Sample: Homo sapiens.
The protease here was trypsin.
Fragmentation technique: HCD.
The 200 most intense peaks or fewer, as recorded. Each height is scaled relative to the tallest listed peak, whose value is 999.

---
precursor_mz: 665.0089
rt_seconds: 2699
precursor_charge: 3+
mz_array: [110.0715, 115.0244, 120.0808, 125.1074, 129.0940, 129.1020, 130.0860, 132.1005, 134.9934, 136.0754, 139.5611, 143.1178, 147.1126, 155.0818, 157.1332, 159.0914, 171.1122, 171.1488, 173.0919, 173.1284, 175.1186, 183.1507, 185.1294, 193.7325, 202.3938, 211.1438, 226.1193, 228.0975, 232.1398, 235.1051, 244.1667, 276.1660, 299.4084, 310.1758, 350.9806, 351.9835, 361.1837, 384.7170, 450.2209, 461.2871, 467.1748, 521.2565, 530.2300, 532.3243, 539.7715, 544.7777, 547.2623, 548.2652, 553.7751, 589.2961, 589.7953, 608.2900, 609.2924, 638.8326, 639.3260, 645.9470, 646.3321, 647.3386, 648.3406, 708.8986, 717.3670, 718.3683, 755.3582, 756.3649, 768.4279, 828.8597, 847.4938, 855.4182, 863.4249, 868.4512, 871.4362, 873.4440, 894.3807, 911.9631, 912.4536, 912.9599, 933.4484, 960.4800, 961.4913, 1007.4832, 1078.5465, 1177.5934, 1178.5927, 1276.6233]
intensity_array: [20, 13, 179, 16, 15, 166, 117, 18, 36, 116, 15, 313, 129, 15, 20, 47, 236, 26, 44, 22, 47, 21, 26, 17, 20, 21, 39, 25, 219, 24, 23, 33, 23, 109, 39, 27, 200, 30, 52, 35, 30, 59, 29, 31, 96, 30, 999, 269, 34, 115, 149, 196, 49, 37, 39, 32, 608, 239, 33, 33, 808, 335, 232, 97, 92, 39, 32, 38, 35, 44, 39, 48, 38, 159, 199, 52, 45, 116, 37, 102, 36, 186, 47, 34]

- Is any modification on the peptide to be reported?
  Yep: deamidation on N8.

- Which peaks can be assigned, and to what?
  y1 +R	175.12
y2 +G	232.14
y3 +E	361.18
y4 +W	547.26
y5 +V	646.33
y6 +A	717.37
y8 +GV	873.44
y9 +S	960.48
y16^2	863.42
y17^2 +P	911.96
b2 +VA	171.11
b12	1177.59
b12^2	589.30
b13^2 +V	638.83
y4-NH3	530.23
a2	143.12
int PL-CO	183.15
int PL	211.14
int PLLH	461.29
int PLLHA	532.32
immonium H	110.07
immonium W	159.09
y4 M+1	548.27
b12^2 M+1	589.80
y5 M+1	647.34
y5 M+2	648.34
y6 M+1	718.37
y9 M+1	961.49
b12 M+1	1178.59

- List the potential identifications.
  VAPLLHAN[Deamidated]SESGVAVWEGR (prob. 99%)

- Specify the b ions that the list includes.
  b2, b12 and b13.

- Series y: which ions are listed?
  y1, y2, y3, y4, y5, y6, y8, y9, y16 and y17.

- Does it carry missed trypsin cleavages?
  Zero.